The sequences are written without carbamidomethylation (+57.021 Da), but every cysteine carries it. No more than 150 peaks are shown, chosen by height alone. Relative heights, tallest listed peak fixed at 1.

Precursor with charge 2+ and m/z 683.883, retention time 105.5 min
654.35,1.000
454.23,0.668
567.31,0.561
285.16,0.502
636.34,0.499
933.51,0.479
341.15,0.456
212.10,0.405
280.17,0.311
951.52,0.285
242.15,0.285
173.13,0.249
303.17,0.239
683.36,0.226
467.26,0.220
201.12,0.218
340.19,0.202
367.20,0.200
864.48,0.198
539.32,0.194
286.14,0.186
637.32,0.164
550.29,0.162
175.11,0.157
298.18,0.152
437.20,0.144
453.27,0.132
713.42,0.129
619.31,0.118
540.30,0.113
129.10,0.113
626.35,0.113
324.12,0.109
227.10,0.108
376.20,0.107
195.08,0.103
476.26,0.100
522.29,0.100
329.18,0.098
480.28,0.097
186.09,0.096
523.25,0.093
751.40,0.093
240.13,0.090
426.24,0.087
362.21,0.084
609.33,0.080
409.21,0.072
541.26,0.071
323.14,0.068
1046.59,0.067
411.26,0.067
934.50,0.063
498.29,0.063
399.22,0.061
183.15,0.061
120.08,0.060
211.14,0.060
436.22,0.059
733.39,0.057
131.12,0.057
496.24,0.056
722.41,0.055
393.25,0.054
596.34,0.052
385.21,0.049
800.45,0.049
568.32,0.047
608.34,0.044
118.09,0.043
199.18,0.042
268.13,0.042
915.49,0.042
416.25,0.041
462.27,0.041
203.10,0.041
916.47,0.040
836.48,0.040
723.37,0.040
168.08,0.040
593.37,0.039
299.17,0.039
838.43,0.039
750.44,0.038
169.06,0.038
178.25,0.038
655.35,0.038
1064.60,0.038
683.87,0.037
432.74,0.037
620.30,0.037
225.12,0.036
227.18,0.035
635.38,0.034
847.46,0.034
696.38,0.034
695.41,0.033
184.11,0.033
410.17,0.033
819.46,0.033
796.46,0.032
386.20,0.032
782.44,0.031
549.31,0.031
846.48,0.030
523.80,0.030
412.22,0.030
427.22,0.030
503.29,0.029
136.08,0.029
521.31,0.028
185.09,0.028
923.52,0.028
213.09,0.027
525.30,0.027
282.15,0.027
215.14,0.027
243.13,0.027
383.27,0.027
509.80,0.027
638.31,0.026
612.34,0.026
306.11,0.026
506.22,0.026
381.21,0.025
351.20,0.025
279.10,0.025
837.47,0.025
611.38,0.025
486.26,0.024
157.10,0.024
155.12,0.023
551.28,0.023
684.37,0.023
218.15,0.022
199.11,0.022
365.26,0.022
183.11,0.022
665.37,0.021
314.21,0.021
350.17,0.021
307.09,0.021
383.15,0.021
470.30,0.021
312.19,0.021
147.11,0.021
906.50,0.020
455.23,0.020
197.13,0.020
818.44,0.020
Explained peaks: 118.09 y1, 175.11 y2, 303.17 y3, 416.25 y4, 503.29 y5, 713.42 y7, 800.45 y8, 212.10 b2, 341.15 b3, 454.23 b4, 567.31 b5, 654.35 b6, 751.40 b7, 864.48 b8, 951.52 b9, 1064.60 b10, 157.10 y2-H2O, 285.16 y3-H2O, 286.14 y3-NH3, 399.22 y4-NH3, 486.26 y5-NH3, 695.41 y7-H2O, 782.44 y8-H2O, 195.08 b2-NH3, 323.14 b3-H2O, 324.12 b3-NH3, 436.22 b4-H2O, 437.20 b4-NH3, 549.31 b5-H2O, 550.29 b5-NH3, 636.34 b6-H2O, 637.32 b6-NH3, 733.39 b7-H2O, 846.48 b8-H2O, 847.46 b8-NH3, 933.51 b9-H2O, 1046.59 b10-H2O, 184.11 a2, 426.24 a4, 539.32 a5, 626.35 a6, 923.52 a9, 173.13 internal LS-CO, 183.11 internal LS-H2O, 183.15 internal PL-CO, 185.09 internal SP, 186.09 internal QG, 199.11 internal PE-CO, 199.18 internal IL-CO, 201.12 internal LS, 211.14 internal PL, 215.14 internal EI-CO, 225.12 internal EI-H2O, 227.10 internal PE, 227.18 internal IL, 242.15 internal LQ, 243.13 internal EI, 280.17 internal LSP-H2O, 298.18 internal LSP, 299.17 internal LQG, 314.21 internal ILS, 329.18 internal SLQ, 340.19 internal PEI, 385.21 internal SPLS, 386.20 internal SLQG, 411.26 internal ILSP, 453.27 internal PEIL, 540.30 internal PEILS, 596.34 internal PLSLQG, 455.23 b4 isotope, 568.32 b5 isotope, 655.35 b6 isotope
Candidate: NPEILSPLSLQGV
Match probability: 99%
Theoretical neutral mass: 1365.7504 Da
Intensity explained: 73%
Backbone bonds with an ion: 11 of 12
Protein's organism: Moorella thermoacetica
Measured neutral mass: 1365.751 Da
Order not fixed by the main ion series: N1-P2

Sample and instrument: The sample was taken from Moorella thermoacetica ATCC 39073. Peptides were generated by digestion with trypsin. Run on Orbitrap Fusion Lumos, fragmented with HCD.